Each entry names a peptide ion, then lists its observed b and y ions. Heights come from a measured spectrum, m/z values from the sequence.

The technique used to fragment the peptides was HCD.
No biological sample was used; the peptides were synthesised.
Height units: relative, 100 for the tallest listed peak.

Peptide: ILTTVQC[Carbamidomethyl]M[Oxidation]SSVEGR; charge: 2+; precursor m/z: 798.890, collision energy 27
227.175 (31) [b2]
232.140 (23) [y2]
328.223 (12) [b3]
361.183 (23) [y3]
429.271 (6) [b4]
460.251 (6) [y4]
471.194 (3) [y8^2+]
528.339 (7) [b5]
535.224 (16) [y9^2+]
547.283 (8) [y5]
584.758 (15) [y10^2+]
634.315 (16) [y6]
635.282 (10) [y11^2+]
656.398 (3) [b6]
685.806 (34) [y12^2+]
742.348 (8) [y13^2+]
781.351 (19) [y7]
941.382 (55) [y8]
1050.496 (2) [b9]
1069.440 (100) [y9]
1168.509 (29) [y10]
1269.556 (24) [y11]
1370.604 (34) [y12]

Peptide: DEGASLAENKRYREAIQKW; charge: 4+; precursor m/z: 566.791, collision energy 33
205.097 (38) [y1]
245.077 (85) [b2]
302.098 (46) [b3]
333.192 (16) [y2]
373.135 (6) [b4]
461.251 (1) [y3]
497.944 (2) [y11^3+]
540.958 (3) [y12^3+]
547.293 (2) [y8^2+]
564.637 (23) [y13^3+]
602.332 (21) [y14^3+]
625.344 (5) [y9^2+]
631.343 (60) [y15^3+]
645.372 (1) [y5]
655.022 (18) [y16^3+]
674.029 (100) [y17^3+]
687.355 (1) [b18^3+]
689.391 (1) [y10^2+]
717.043 (1) [y18^3+]
746.413 (3) [y11^2+]
810.934 (5) [y12^2+]
846.452 (19) [y13^2+]
902.995 (6) [y14^2+]
946.510 (11) [y15^2+]

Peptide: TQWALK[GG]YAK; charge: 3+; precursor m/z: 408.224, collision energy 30
147.113 (56) [y1]
218.150 (50) [y2]
230.114 (96) [b2]
312.179 (2) [y4^2+]
368.721 (5) [y5^2+]
381.213 (100) [y3]
404.240 (4) [y6^2+]
416.193 (28) [b3]
487.230 (33) [b4]
497.279 (3) [y7^2+]
600.314 (8) [b5]
623.351 (46) [y4]
736.435 (29) [y5]
807.472 (27) [y6]

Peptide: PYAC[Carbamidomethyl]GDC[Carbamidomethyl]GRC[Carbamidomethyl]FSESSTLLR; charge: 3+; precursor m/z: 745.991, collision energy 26
175.119 (3) [y1]
261.123 (28) [b2]
332.160 (14) [b3]
492.191 (4) [b4]
519.200 (2) [b9^2+]
589.367 (2) [y5]
599.215 (2) [b10^2+]
664.240 (6) [b6]
672.750 (3) [b11^2+]
676.399 (4) [y6]
706.851 (2) [y12^2+]
780.787 (2) [b13^2+]
786.867 (22) [y13^2+]
805.441 (3) [y7]
844.380 (3) [y14^2+]
872.891 (25) [y15^2+]
892.473 (4) [y8]
952.906 (36) [y16^2+]
988.425 (100) [y17^2+]
1069.956 (31) [y18^2+]

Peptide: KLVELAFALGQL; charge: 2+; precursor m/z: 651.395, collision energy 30
132.102 (10) [y1]
242.186 (3) [b2]
260.160 (18) [y2]
317.182 (20) [y3]
341.255 (8) [b3]
401.247 (7) [b7^2+]
430.266 (9) [y4]
436.766 (19) [b8^2+]
470.297 (6) [b4]
493.308 (6) [b9^2+]
501.303 (6) [y5]
521.818 (4) [b10^2+]
583.381 (16) [b5]
648.372 (5) [y6]
654.419 (23) [b6]
801.487 (34) [b7]
872.524 (100) [b8]
985.608 (49) [b9]
1042.630 (20) [b10]
1170.688 (10) [b11]

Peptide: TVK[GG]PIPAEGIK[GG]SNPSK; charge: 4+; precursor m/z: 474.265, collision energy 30
147.113 (10) [y1]
201.123 (23) [b2]
222.134 (3) [b3^2+]
234.145 (9) [y2]
270.661 (4) [b4^2+]
327.203 (3) [b5^2+]
331.198 (30) [y3]
375.729 (3) [b6^2+]
387.709 (8) [y6^2+]
411.248 (1) [b7^2+]
414.554 (7) [y11^3+]
443.261 (22) [b3]
445.241 (8) [y4]
472.762 (7) [y8^2+]
532.273 (31) [y5]
537.283 (5) [y9^2+]
540.314 (5) [b4]
565.313 (5) [y14^3+]
572.801 (10) [y10^2+]
621.328 (100) [y11^2+]
653.398 (19) [b5]
677.870 (1) [y12^2+]
726.396 (1) [y13^2+]
774.410 (20) [y6]
887.495 (4) [y7]
944.516 (15) [y8]
1073.559 (11) [y9]
1144.596 (6) [y10]
1241.648 (2) [y11]

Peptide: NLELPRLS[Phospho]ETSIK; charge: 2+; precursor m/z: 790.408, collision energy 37
147.113 (100) [y1]
228.134 (71) [b2]
260.197 (46) [y2]
347.229 (20) [y3]
357.177 (59) [b3]
448.277 (15) [y4]
723.415 (13) [b6]
1110.555 (11) [y9]
1223.640 (26) [y10]

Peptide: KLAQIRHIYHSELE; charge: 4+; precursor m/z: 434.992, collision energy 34
148.060 (100) [y1]
242.186 (5) [b2]
261.145 (7) [y2]
420.916 (23) [b10^3+]
424.267 (6) [b7^2+]
449.926 (22) [b11^3+]
475.581 (1) [y11^3+]
480.809 (10) [b8^2+]
492.941 (24) [b12^3+]
530.635 (2) [b13^3+]
562.340 (26) [b9^2+]
630.870 (13) [b10^2+]
674.386 (6) [b11^2+]
738.907 (10) [b12^2+]
960.610 (1) [b8]
1123.673 (2) [b9]

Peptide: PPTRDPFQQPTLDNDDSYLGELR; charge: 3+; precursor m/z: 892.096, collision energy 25
288.203 (20) [y2]
534.267 (100) [b9^2+]
567.289 (20) [b5]
633.317 (40) [b11^2+]
747.373 (40) [b13^2+]
804.394 (60) [b14^2+]
861.908 (20) [b15^2+]
919.421 (20) [b16^2+]
939.468 (20) [b8]
952.473 (20) [y8]
1054.500 (20) [y18^2+]
1067.527 (60) [b9]
1181.543 (20) [y10]
1296.570 (40) [y11]
1607.781 (40) [b14]